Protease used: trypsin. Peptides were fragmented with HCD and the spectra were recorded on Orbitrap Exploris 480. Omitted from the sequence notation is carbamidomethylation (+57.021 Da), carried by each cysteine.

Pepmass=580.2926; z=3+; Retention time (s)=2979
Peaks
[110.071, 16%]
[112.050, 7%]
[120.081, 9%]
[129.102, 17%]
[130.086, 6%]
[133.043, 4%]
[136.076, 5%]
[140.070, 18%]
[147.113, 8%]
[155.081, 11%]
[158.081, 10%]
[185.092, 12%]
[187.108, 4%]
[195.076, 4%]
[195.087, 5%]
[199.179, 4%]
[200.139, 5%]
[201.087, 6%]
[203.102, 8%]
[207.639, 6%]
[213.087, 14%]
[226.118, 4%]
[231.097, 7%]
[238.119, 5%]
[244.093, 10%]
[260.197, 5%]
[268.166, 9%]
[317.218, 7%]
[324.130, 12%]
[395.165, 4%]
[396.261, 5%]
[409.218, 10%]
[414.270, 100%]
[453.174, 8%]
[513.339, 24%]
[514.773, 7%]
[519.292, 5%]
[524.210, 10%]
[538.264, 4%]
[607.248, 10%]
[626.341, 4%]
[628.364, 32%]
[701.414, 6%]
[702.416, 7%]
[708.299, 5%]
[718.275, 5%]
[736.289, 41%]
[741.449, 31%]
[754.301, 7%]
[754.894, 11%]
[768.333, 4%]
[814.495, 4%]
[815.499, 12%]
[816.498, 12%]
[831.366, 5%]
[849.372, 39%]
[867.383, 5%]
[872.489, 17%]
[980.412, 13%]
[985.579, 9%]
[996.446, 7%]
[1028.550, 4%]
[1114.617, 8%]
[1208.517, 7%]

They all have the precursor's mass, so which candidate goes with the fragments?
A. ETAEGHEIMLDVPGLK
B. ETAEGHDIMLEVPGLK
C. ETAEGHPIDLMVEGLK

A
Counting the matched b and y ions gives 16 for A, 10 for B and 7 for C.

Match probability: 99%
Interpreted peaks: y4+ at 414.270, b7-H2O+ at 736.289, b8-H2O+ at 849.372, y6+ at 628.364, y7+ at 741.449, y5+ at 513.339, y8+ at 872.489, y1-H2O+ at 129.102, imm H at 110.071, b2-H2O+ at 213.087, b9-H2O+ at 980.412, internal EGH at 324.130, y14++ at 754.894, internal PG at 155.081, b6-H2O+ at 607.248, internal PGL at 268.166, y9+ at 985.579, a2+ at 203.102, y10+ at 1114.617, y1+ at 147.113, internal EGHE at 453.174, b7+ at 754.301, y3+ at 317.218, b11-H2O+ at 1208.517, b2+ at 231.097, y1-NH3+ at 130.086, y4++ at 207.639, internal AE at 201.087, y2+ at 260.197, internal GH at 195.087, b8+ at 867.383, y4-H2O+ at 396.261, internal AEGH at 395.165, y11++ at 626.341